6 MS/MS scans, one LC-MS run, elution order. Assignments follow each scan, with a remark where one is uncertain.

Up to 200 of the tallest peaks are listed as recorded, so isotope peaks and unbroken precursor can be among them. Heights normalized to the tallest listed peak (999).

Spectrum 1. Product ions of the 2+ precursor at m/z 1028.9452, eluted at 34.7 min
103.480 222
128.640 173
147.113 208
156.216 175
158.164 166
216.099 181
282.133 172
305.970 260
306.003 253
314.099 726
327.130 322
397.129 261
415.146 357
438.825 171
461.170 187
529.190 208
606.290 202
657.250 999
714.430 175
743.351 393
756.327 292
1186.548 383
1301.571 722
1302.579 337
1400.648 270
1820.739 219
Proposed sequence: SN(-nh3)ETNQVDTDNIHC(cam)EAVK
Estimated confidence: likely
Ions assigned: y(1) = 147.113, internal TN = 216.099, b(3) = 314.099, b(4)-H2O = 397.129, b(4) = 415.146, b(5) = 529.190, y(5) = 606.290, b(6) = 657.250, y(6) = 743.351, b(7) = 756.327, y(10) = 1186.548, y(11) = 1301.571, y(11) iso1 = 1302.579, y(12) = 1400.648

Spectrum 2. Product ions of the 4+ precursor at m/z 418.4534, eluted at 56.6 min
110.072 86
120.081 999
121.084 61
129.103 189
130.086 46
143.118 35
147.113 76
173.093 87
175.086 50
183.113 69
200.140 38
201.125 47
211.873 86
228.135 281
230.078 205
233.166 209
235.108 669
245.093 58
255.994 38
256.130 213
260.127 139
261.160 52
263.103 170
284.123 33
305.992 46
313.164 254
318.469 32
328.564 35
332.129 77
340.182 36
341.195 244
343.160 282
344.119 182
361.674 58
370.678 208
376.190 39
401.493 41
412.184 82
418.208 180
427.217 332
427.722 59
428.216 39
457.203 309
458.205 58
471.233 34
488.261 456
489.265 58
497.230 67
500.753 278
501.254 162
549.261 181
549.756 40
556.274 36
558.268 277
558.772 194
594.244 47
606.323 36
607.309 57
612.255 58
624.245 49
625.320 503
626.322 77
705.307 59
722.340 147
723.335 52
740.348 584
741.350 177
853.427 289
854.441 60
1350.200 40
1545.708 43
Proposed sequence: INDNVDFLDHFH(cam)K
Estimated confidence: probable
Ions assigned: immonium H = 110.072, immonium F = 120.081, immonium F iso1 = 121.084, y(1)-H2O = 129.103, y(1)-NH3 = 130.086, y(1) = 147.113, a(2) = 200.140, b(2) = 228.135, internal ND = 230.078, internal FL-CO = 233.166, internal DF-CO = 235.108, internal FL = 261.160, internal DF = 263.103, y(4)++ = 313.164, y(2) = 341.195, b(3) = 343.160, internal NDN = 344.119, y(5)-H2O++ = 361.674, y(5)++ = 370.678, y(6)++ = 427.217, y(6)++ iso1 = 427.722, b(4) = 457.203, b(4) iso1 = 458.205, y(3)-NH3 = 471.233, y(3) = 488.261, y(3) iso1 = 489.265, y(7)++ = 500.753, y(7)++ iso1 = 501.254, y(8)-H2O++ = 549.261, y(8)-NH3++ = 549.756, b(5) = 556.274, y(8)++ = 558.268, y(8)++ iso1 = 558.772, internal DHFH(cam) = 594.244, y(4)-H2O = 607.309, y(4) = 625.320, y(4) iso1 = 626.322, y(11)++ = 722.340, y(5) = 740.348, y(5) iso1 = 741.350, y(6) = 853.427

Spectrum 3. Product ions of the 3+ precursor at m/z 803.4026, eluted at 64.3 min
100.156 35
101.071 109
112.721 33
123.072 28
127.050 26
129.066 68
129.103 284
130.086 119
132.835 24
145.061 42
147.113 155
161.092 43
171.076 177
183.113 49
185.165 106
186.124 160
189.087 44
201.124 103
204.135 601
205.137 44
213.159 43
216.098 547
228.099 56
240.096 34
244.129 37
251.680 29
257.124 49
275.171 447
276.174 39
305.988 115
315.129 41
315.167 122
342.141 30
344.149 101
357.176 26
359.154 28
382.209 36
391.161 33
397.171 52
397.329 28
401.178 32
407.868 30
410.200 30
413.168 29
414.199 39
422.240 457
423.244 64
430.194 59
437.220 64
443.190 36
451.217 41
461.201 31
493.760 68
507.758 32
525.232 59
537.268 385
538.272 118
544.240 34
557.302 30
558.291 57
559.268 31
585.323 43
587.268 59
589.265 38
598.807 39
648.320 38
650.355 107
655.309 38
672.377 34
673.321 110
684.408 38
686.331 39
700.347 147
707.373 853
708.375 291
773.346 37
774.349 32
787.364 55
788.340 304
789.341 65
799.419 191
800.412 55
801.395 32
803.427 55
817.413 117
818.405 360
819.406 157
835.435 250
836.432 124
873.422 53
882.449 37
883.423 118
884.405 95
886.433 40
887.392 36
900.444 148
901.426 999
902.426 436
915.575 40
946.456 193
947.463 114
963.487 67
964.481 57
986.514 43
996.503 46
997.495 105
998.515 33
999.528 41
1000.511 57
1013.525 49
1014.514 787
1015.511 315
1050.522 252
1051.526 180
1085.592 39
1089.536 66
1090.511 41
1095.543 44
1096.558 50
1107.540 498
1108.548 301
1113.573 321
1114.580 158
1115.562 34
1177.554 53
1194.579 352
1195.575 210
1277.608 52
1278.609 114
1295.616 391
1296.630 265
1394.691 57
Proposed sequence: TNVN(deam)KDDILVTSGSQQGLDFAGK
Estimated confidence: confident
Ions assigned: immonium Q = 101.071, internal SG-H2O = 127.050, internal AG = 129.066, y(1)-H2O = 129.103, y(1)-NH3 = 130.086, internal SG = 145.061, y(1) = 147.113, internal TS-CO = 161.092, internal TS-H2O = 171.076, internal VT-H2O = 183.113, internal LV-CO = 185.165, y(2)-H2O = 186.124, internal TS = 189.087, internal VT = 201.124, y(2) = 204.135, y(2) iso1 = 205.137, internal LV = 213.159, b(2) = 216.098, internal N(deam)K = 244.129, internal QQ = 257.124, y(3) = 275.171, y(3) iso1 = 276.174, b(3) = 315.167, internal N(deam)KD = 359.154, internal DFAG = 391.161, internal GSQQ = 401.178, b(4)-NH3 = 413.168, internal QGLD = 414.199, y(4) = 422.240, y(4) iso1 = 423.244, b(4) = 430.194, b(8)++ = 451.217, b(9)++ = 507.758, y(5) = 537.268, y(5) iso1 = 538.272, b(5) = 558.291, b(11)-H2O++ = 598.807, y(13)++ = 648.320, y(6) = 650.355, b(6)-H2O = 655.309, b(6) = 673.321, y(7) = 707.373, y(7) iso1 = 708.375, b(7) = 788.340, b(7) iso1 = 789.341, y(8)-H2O = 817.413, y(8)-NH3 = 818.405, y(8)-NH3 iso1 = 819.406, y(8) = 835.435, y(8) iso1 = 836.432, b(8)-H2O = 883.423, b(8)-NH3 = 884.405, b(8) = 901.426, b(8) iso1 = 902.426, y(9)-NH3 = 946.456, y(9)-NH3 iso1 = 947.463, y(9) = 963.487, a(9) = 986.514, b(9)-H2O = 996.503, b(9)-NH3 = 997.495, b(9) = 1014.514, b(9) iso1 = 1015.511, y(10) = 1050.522, y(10) iso1 = 1051.526, a(10) = 1085.592, y(11)-H2O = 1089.536, y(11)-NH3 = 1090.511, b(10)-NH3 = 1096.558, y(11) = 1107.540, y(11) iso1 = 1108.548, b(10) = 1113.573, b(10) iso1 = 1114.580, y(12)-NH3 = 1177.554, y(12) = 1194.579, y(12) iso1 = 1195.575, y(13)-H2O = 1277.608, y(13)-NH3 = 1278.609, y(13) = 1295.616, y(13) iso1 = 1296.630, y(14) = 1394.691

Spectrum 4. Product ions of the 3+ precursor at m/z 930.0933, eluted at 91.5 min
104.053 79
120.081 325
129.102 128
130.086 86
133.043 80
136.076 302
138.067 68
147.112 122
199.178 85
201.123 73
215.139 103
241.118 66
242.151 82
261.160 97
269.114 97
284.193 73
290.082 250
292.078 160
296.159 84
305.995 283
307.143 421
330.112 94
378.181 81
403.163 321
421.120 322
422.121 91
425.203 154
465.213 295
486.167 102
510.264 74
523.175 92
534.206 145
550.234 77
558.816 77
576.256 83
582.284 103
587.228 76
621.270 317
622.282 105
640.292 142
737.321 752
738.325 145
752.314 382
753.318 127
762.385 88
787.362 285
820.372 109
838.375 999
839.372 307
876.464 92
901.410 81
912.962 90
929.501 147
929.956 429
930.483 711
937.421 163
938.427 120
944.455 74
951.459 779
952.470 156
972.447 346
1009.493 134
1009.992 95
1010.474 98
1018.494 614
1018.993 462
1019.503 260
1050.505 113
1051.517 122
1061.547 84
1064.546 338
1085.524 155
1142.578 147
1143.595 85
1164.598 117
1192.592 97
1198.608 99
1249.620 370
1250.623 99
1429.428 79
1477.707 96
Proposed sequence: MC(cam)ELFAPPTETNFGGALLTGSQSAC(cam)K isolated at M+1
Estimated confidence: probable
Also possible: MC(cam)ELFAPPTETN(deam)FGGALLTGSQSAC(cam)K (unlikely)
Either deamidation, or the instrument picked a heavier isotope.
Ions assigned for the leading candidate: immonium M = 104.053, immonium F = 120.081, y(1)-H2O = 129.102, y(1)-NH3 = 130.086, immonium C(cam) = 133.043, y(1) = 147.112, internal LT = 215.139, internal GAL = 242.151, internal LF = 261.160, internal C(cam)E = 290.082, b(2) = 292.078, internal PPT = 296.159, y(2) = 307.143, y(3) = 378.181, internal C(cam)EL = 403.163, b(3) = 421.120, b(3) iso1 = 422.121, internal PPTE = 425.203, y(4) = 465.213, b(4) = 534.206, internal C(cam)ELF = 550.234, internal PPTETN = 640.292, y(7) = 737.321, y(7) iso1 = 738.325, b(6) = 752.314, b(6) iso1 = 753.318, y(8)-H2O = 820.372, y(8) = 838.375, y(8) iso1 = 839.372, y(9) = 951.459, y(9) iso1 = 952.470, y(20)-H2O++ = 1009.493, y(20)-H2O++ iso1 = 1009.992, y(20)++ = 1018.494, y(20)++ iso1 = 1018.993, y(20)++ iso2 = 1019.503, y(10) = 1064.546, y(12) = 1192.592, y(13) = 1249.620, y(13) iso1 = 1250.623

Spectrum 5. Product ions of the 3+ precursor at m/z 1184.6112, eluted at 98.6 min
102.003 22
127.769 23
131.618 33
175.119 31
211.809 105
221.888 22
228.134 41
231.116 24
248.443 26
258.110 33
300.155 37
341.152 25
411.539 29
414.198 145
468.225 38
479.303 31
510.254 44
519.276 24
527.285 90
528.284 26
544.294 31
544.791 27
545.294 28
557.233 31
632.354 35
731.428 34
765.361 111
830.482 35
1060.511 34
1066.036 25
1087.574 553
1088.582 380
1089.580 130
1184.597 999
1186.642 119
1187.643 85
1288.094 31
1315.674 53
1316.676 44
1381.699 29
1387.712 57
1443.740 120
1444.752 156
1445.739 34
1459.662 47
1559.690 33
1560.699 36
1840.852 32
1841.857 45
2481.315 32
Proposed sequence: VMTSSSSPGVALKQEGITYAVGAEVPC(cam)VVLNVMR isolated at M+2
Estimated confidence: probable
Ions assigned: y(1) = 175.119, internal LN = 228.134, b(2) = 231.116, internal QE = 258.110, internal EGI = 300.155, y(4) = 519.276, y(9)++ = 544.294, y(9)++ iso1 = 544.791, y(9)++ iso2 = 545.294, y(5) = 632.354, y(6) = 731.428, y(7) = 830.482, y(9) = 1087.574, y(9) iso1 = 1088.582, y(9) iso2 = 1089.580, y(10) = 1186.642, y(10) iso1 = 1187.643, y(11) = 1315.674, y(11) iso1 = 1316.676, y(13) = 1443.740, y(13) iso1 = 1444.752

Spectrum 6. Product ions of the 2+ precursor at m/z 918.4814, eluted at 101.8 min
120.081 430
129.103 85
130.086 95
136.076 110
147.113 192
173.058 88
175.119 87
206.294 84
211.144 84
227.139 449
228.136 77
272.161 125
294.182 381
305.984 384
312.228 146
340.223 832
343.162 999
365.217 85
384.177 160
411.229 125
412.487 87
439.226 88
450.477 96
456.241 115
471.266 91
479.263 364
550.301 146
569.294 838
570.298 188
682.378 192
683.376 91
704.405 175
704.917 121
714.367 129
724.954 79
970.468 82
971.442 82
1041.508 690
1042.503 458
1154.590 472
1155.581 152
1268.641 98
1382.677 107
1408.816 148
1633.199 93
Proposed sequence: (fo)-VVINDLLAEQYANAFK
Estimated confidence: probable
Ions assigned: immonium F = 120.081, y(1)-H2O = 129.103, y(1)-NH3 = 130.086, immonium Y = 136.076, y(1) = 147.113, b(2) = 227.139, internal IN = 228.136, y(2) = 294.182, a(3) = 312.228, b(3) = 340.223, internal IND = 343.162, y(3) = 365.217, y(4) = 479.263, y(5) = 550.301, b(5) = 569.294, b(5) iso1 = 570.298, b(6) = 682.378, b(6) iso1 = 683.376, y(8) = 970.468, y(9) = 1041.508, y(9) iso1 = 1042.503, y(10) = 1154.590, b(11)-H2O = 1268.641

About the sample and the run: Sample organism: Clostridioides difficile 630. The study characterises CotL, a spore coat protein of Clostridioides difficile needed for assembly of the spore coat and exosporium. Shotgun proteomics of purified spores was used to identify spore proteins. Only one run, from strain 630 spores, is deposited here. Experimental condition: strain: 630; material: spores; extract: total spore proteins, urea 8 M. Protein digestion was performed with trypsin. The mass spectrometer used was Q Exactive HF, with HCD as the fragmentation method.